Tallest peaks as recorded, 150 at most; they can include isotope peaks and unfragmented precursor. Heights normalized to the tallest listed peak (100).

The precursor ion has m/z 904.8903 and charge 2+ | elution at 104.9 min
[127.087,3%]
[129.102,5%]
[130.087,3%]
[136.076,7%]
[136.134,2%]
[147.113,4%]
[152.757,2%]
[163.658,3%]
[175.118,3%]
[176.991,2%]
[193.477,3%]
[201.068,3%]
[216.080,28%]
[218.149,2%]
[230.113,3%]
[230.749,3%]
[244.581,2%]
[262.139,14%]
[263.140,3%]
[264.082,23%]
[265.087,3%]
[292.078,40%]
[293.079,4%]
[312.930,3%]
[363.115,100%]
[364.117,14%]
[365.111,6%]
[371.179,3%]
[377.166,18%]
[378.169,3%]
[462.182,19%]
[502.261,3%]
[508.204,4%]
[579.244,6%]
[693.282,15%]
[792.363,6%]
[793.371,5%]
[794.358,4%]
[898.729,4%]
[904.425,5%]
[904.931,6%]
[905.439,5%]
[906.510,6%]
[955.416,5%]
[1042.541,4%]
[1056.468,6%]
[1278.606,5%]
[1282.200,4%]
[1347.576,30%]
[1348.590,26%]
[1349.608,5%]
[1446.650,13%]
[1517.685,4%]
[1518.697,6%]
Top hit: C(+57.02)MAVYQTYVNAMN(+0.98)DK
Confidence: 99%
Mods: carbamidomethylation on C1 and deamidation on N13 | Calculated monoisotopic mass: 1807.7579 Da | Backbone bonds with an ion: 12 of 14 | Protein match: Cleavage and polyadenylation specificity factor subunit 3 (CPSF3, Q9UKF6) | Protein positions: 278-292 | Taxon: Homo sapiens
What each peak is: 129.102: y1-H2O | 130.087: y1-NH3 | 136.076: immonium Y | 147.113: y1 | 230.113: internal-QT | 262.139: y2 | 263.140: internal-VY | 264.082: a2 | 265.087: a2 iso1 | 292.078: b2 | 293.079: b2 iso1 | 363.115: b3 | 364.117: b3 iso1 | 377.166: y3 | 378.169: y3 iso1 | 462.182: b4 | 508.204: y4 | 579.244: y5 | 693.282: y6 | 792.363: y7 | 793.371: y7 iso1 | 955.416: y8 | 1056.468: y9 | 1347.576: y11 | 1348.590: y11 iso1 | 1446.650: y12 | 1517.685: y13 | 1518.697: y13 iso1

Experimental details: Organism of origin: Homo sapiens. Sample conditions: strain: LoVo. enzyme=trypsin. The data were collected using HCD fragmentation.